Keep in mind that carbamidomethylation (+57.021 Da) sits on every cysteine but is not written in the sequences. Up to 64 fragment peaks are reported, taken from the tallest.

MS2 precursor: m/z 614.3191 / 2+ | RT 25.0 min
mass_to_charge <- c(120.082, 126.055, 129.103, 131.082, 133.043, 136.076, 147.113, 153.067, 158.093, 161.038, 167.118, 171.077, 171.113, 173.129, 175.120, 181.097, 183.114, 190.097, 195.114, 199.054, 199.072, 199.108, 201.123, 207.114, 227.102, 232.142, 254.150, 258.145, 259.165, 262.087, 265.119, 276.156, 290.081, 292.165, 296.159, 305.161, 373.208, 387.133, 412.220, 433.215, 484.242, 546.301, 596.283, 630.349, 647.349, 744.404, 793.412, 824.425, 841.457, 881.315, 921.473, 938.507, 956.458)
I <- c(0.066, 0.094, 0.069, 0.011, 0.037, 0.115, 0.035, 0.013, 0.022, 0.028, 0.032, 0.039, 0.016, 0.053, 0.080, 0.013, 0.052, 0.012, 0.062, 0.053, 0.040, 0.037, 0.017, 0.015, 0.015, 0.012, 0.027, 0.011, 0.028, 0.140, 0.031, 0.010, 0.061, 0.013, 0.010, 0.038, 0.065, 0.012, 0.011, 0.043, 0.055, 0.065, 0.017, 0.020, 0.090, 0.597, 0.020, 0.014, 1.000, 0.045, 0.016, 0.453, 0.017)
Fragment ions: 147.113 [y(1) +K], 276.156 [y(2) +E], 373.208 [y(3) +P], 630.349 [y(5) +KE], 793.412 [y(6) +Y], 956.458 [y(7) +Y], 201.123 [b(2) +LS], 129.103 [y(1)-H2O], 258.145 [y(2)-H2O], 484.242 [y(4)-H2O], 183.114 [b(2)-H2O], 254.150 [b(3)-H2O], 173.129 [a(2)], 136.076 [imm Y]
First choice: LSAYYKEPEK (prob. 90%)
Mods: none; Formula: C57H86N12O18; Theoretical neutral mass: 1226.6183 Da; Mass error: +4.3 ppm; Cleavages seen: 7 of 9; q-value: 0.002; Observed mass: 1226.624 Da; Residues the ladder does not order: L1-S2, K6-E7

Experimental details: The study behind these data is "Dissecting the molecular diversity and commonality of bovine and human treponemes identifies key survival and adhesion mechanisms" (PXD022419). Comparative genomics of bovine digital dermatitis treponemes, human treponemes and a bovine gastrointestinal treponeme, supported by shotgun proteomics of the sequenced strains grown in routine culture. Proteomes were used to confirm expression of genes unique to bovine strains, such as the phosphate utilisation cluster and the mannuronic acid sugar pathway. Sample details: material: cell pellet. Cleavage enzyme: trypsin. Spectra were acquired on Q Exactive.